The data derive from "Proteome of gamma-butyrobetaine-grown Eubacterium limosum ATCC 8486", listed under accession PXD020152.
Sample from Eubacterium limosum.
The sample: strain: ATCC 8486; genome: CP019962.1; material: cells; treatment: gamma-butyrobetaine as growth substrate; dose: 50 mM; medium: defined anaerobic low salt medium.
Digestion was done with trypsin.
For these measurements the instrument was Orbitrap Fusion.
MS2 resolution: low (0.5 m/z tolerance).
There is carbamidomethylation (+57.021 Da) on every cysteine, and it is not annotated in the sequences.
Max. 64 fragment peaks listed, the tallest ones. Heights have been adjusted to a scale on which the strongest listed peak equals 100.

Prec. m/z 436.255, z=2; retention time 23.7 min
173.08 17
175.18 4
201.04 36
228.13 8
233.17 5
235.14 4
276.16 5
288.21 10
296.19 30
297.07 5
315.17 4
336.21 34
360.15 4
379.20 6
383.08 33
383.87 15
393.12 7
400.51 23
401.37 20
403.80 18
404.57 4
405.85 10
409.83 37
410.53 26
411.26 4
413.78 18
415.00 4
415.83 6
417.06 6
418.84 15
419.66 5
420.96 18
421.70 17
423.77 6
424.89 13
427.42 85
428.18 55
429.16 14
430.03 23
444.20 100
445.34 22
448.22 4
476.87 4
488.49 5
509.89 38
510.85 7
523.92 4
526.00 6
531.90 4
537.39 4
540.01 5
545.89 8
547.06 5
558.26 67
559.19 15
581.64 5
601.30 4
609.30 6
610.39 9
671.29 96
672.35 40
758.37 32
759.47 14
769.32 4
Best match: ISLNPATR (confidence 99%)
Modifications: none
Chemical formula: C37H66N12O12
Intensity explained: 52%
Bond coverage: 6 of 7
Observed mass: 870.495 Da
Residues the ladder does not order: P5-A6
Explained peaks: 175.18 -> y1, 276.16 -> y2, 444.20 -> y4, 558.26 -> y5, 671.29 -> y6, 336.21 -> y6²⁺, 758.37 -> y7, 201.04 -> b2, 296.19 -> b3-H2O, 411.26 -> b4-NH3, 173.08 -> a2, 427.42 -> precursor-H2O²⁺, 445.34 -> y4 13C, 559.19 -> y5 13C, 672.35 -> y6 13C, 759.47 -> y7 13C